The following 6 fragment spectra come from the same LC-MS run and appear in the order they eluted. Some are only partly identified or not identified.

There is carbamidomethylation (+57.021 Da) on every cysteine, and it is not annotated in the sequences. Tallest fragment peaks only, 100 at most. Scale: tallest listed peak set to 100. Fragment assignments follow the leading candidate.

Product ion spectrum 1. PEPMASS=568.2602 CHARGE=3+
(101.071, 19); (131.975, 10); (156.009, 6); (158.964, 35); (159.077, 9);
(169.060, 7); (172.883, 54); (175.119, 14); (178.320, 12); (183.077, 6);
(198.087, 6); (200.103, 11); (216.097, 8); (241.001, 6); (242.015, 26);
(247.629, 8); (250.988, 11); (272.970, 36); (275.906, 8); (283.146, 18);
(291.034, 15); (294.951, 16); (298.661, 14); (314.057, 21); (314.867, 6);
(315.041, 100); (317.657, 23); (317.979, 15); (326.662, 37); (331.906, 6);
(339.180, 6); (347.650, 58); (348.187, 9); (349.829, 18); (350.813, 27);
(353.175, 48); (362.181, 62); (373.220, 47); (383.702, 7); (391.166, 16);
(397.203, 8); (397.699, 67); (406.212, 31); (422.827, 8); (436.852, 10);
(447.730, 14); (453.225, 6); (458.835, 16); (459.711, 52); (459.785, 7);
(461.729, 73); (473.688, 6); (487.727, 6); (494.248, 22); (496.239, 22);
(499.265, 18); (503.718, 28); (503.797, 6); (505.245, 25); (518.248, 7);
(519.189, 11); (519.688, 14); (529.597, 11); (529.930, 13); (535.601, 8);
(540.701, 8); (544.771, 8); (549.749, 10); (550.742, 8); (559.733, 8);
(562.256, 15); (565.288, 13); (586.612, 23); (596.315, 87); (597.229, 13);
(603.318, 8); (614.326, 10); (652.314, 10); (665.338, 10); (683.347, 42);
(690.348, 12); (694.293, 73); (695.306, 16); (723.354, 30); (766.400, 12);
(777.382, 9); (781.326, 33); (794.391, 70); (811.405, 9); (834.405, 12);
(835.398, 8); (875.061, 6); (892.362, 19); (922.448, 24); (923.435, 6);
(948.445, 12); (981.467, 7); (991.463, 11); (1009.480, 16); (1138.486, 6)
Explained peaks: 101.07 (immonium Q), 159.08 (internal AS), 175.12 (y1), 198.09 (internal QS-H2O), 200.10 (internal AQ), 216.10 (internal QS), 247.63 (b4++), 283.15 (b5++), 298.66 (y6-H3PO4++), 317.66 (b6-H2O++), 326.66 (b6++), 339.18 (b3-H2O), 347.65 (y6++), 353.18 (b7-H2O++), 362.18 (b7++), 373.22 (y3), 391.17 (y7++), 397.70 (b8++), 461.73 (b9++), 494.25 (b4), 496.24 (b10-H2O++), 499.27 (y5-H3PO4), 505.25 (b10++), 535.60 (precursor-H3PO4+++), 544.77 (b11-H2O++), 562.26 (precursor-H2O+++), 565.29 (b5), 596.32 (y6-H3PO4), 652.31 (b6), 683.35 (y7-H3PO4), 694.29 (y6), 723.35 (b7), 766.40 (a8), 781.33 (y7), 794.39 (b8), 811.41 (y8-H3PO4), 892.36 (y8-NH3), 922.45 (b9), 991.46 (b10-H2O), 1009.48 (b10), 1138.49 (y11)
Ranking:
- AREHASAAQSPGS[Phospho]PTR - very strong
Intensity explained: 55%
Protein's organism: Xenopus laevis

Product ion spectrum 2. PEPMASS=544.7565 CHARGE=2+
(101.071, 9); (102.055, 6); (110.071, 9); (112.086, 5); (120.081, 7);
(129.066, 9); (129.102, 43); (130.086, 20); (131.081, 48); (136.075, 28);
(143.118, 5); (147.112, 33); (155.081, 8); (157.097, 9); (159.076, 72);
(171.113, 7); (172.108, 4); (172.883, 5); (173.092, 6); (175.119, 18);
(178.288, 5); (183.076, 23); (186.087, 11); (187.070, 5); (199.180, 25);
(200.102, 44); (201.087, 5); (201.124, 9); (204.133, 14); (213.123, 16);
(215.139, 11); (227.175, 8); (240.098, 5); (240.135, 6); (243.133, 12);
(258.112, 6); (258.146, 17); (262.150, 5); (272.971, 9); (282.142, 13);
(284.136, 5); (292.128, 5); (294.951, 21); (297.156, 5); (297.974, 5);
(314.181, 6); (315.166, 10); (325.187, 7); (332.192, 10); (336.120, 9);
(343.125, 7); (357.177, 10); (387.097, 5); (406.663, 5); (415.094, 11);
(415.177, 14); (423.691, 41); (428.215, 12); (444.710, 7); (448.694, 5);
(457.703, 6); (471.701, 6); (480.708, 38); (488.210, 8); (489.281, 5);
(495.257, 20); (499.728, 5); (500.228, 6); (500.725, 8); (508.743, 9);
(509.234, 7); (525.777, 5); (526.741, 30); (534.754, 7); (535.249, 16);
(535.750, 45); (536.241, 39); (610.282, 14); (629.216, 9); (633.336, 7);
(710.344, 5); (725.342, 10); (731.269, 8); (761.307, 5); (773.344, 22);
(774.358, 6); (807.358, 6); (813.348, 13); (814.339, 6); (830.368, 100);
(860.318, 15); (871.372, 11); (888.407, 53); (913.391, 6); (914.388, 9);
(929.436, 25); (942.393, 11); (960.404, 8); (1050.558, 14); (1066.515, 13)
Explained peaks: 101.07 (immonium Q), 129.10 (y1-H2O), 130.09 (y1-NH3), 131.08 (a2), 136.08 (immonium Y), 147.11 (y1), 159.08 (b2), 204.13 (y2), 240.14 (b3-H2O), 258.15 (b3), 297.16 (b4-H2O), 314.18 (y3-H2O), 315.17 (b4), 332.19 (y3), 336.12 (internal GYD), 495.26 (y4), 535.25 (precursor-H2O++), 535.75 (precursor-H2O++ isotope), 610.28 (y5), 773.34 (y6), 813.35 (y7-NH3), 830.37 (y7), 929.44 (y8)
Ranking:
- SAVGYDYQGK with an M+1 precursor - very strong
Intensity explained: 41%

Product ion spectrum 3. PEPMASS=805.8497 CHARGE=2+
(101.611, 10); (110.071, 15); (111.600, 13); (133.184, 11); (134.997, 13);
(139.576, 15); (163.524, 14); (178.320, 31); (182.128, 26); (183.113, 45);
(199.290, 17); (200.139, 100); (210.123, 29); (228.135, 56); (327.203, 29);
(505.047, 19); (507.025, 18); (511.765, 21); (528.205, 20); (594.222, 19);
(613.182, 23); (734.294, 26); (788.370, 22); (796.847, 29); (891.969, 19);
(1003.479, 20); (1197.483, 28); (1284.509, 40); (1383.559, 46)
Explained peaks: 110.07 (immonium H), 200.14 (a2), 210.12 (b2-H2O), 228.14 (b2), 327.20 (b3), 734.29 (y7), 796.85 (precursor-H2O++), 1197.48 (y11), 1284.51 (y12), 1383.56 (y13)
Ranking:
- QVVSSDFNSDTHSST - strong
Intensity explained: 51%
Protein's organism: Xenopus laevis
Specificity: one end was not made by the enzyme

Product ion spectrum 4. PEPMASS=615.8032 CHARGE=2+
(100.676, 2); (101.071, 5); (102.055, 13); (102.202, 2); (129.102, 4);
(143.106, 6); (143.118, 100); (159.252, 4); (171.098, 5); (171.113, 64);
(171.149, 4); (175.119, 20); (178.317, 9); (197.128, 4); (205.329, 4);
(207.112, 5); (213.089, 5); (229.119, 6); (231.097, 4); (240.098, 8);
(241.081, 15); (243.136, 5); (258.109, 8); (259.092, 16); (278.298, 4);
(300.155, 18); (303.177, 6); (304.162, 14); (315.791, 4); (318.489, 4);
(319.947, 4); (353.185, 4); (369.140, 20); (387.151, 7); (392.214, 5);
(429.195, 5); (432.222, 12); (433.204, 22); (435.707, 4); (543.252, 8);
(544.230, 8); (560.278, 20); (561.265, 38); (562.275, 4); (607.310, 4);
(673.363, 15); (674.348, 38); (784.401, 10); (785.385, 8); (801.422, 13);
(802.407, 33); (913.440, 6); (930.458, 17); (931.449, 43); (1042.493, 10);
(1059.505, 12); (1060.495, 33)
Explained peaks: 101.07 (immonium Q), 102.06 (immonium E), 143.12 (a2), 171.11 (b2), 175.12 (y1), 231.10 (internal EE-CO), 240.10 (internal EQ-H2O), 241.08 (internal EE-H2O), 243.14 (internal LE), 258.11 (internal EQ), 259.09 (internal EE), 300.16 (b3), 304.16 (y2), 369.14 (internal EEQ-H2O), 387.15 (internal EEQ), 429.20 (b4), 433.20 (y3), 543.25 (y4-H2O), 544.23 (y4-NH3), 561.27 (y4), 674.35 (y5), 784.40 (y6-H2O), 785.39 (y6-NH3), 802.41 (y6), 913.44 (y7-H2O), 931.45 (y7), 1042.49 (y8-H2O), 1060.50 (y8)
Ranking:
- GLEEQLQEQ[Deamidated]R - moderate
- GLEEQLQ[Deamidated]EQR - very weak

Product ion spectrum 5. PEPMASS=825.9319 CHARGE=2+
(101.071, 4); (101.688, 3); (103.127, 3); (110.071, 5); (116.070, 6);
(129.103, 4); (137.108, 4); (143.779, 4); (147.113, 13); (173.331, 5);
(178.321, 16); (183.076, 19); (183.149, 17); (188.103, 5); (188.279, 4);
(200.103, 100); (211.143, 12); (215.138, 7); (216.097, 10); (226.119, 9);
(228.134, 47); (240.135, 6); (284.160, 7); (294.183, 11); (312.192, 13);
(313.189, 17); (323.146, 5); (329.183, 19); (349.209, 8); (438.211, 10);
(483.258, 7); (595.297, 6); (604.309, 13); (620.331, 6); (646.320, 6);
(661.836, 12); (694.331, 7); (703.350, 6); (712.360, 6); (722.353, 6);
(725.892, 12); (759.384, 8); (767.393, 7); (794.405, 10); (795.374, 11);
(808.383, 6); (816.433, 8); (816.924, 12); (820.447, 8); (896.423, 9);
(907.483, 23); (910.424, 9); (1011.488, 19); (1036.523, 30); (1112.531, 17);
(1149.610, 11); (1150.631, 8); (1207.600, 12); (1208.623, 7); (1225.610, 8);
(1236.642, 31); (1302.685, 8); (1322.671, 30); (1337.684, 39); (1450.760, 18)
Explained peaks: 101.07 (immonium Q), 129.10 (y1-H2O), 147.11 (y1), 183.08 (b2-NH3), 200.10 (b2), 215.14 (internal IT), 313.19 (b3), 349.21 (y3), 483.26 (b5-H2O), 620.33 (y5), 725.89 (y13++), 816.43 (precursor-H2O++), 816.92 (precursor-NH3++), 820.45 (y7), 907.48 (y8), 1036.52 (y9), 1149.61 (y10), 1236.64 (y11), 1337.68 (y12), 1450.76 (y13)
Ranking:
- AQITSLESSLRDTTK with an M+1 precursor - strong
Intensity explained: 45%

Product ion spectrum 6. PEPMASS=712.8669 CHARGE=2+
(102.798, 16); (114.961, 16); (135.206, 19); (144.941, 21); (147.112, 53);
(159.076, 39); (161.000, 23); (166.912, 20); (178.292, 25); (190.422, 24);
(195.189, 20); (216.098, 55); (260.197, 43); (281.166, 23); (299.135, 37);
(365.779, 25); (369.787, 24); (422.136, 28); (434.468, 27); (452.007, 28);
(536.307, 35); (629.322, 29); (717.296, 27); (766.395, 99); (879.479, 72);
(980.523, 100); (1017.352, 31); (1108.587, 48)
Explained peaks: 147.11 (y1), 159.08 (b2), 216.10 (b3), 260.20 (y2), 299.14 (b4-H2O), 536.31 (y4), 766.40 (y6), 879.48 (y7), 980.52 (y8), 1108.59 (y9)
Ranking:
- TGGTQTLTEFELK - very strong
Intensity explained: 58%
Specificity: one end was not made by the enzyme

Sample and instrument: In terms of species, the sample is from Xenopus laevis. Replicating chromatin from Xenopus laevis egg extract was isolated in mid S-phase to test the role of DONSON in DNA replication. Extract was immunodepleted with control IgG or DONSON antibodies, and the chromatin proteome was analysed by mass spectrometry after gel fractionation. Experimental condition: material: egg extract replicating chromatin; fraction: band 07. The peptides result from digestion with trypsin. Measurements were performed with Orbitrap Fusion Lumos as the instrument.